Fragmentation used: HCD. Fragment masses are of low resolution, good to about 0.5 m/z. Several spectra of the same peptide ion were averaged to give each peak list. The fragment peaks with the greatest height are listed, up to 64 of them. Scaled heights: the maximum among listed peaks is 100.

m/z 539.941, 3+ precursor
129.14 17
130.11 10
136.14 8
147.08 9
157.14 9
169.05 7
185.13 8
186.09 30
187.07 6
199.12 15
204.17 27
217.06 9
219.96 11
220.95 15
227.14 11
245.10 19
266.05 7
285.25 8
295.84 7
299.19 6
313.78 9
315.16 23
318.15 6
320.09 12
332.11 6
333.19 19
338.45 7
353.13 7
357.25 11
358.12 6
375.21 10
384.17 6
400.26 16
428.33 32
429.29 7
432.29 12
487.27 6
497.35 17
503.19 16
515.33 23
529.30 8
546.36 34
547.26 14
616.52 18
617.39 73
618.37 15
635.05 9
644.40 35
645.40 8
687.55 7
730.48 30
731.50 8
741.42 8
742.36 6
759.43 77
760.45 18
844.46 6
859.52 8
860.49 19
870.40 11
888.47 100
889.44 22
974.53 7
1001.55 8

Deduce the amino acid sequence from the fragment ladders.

With a charge of 3+, the precursor at m/z 539.941 amounts to 1616.801 Da as a neutral molecule.

y series, C-terminal residue first, counted from water plus a proton (19.018):
y1 147.08: +128.06 = K/Q
y2 204.17: +57.09 = G
y3 333.19: +129.02 = E
y4 432.29: +99.10 = V
y5 546.36: +114.07 = N
y6 617.39: +71.03 = A
y7 730.48: +113.09 = L/I
y8 859.52: +129.04 = E
y9 974.53: +115.01 = D
Remaining mass between the last y ion and MH+: 643.28 = an unread stretch

Starting from a proton (1.007), the b series reads from the N-terminus:
b? 357.25: +356.24 = an unread stretch
b? 428.33: +71.08 = A
b? 515.33: +87.00 = S
b? 644.40: +129.07 = E
b? 759.43: +115.03 = D
b? 888.47: +129.04 = E
b? 1001.55: +113.08 = L/I

The steps fix [356.24 Da]ASEDELANVEG(K/Q), where a mass stands for residues that they leave open. Leu and Ile weigh the same, so both are written L.

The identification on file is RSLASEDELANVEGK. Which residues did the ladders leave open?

RSL weighs 356.217, for the gap of 356.24.
Peptide mass: 1616.801 Da (calculated).

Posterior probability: 99%
Explained peaks:
| m/z | ion |
|---|---|
| 129.14 | a1+ or y1-H2O+ |
| 147.08 | y1+ |
| 186.09 | y2-H2O+ |
| 204.17 | y2+ |
| 227.14 | b2-NH3+ |
| 333.19 | y3+ |
| 357.25 | b3+ |
| 428.33 | b4+ |
| 429.29 | b4+ isotope |
| 432.29 | y4+ |
| 497.35 | b5-H2O+ |
| 515.33 | b5+ |
| 529.30 | y5-NH3+ |
| 546.36 | y5+ |
| 547.26 | y5+ isotope |
| 617.39 | y6+ |
| 618.37 | y6+ isotope |
| 644.40 | b6+ |
| 645.40 | b6+ isotope |
| 730.48 | y7+ |
| 741.42 | b7-H2O+ |
| 759.43 | b7+ |
| 760.45 | b7+ isotope |
| 859.52 | y8+ |
| 888.47 | b8+ |
| 889.44 | b8+ isotope |
| 974.53 | y9+ |
| 1001.55 | b9+ |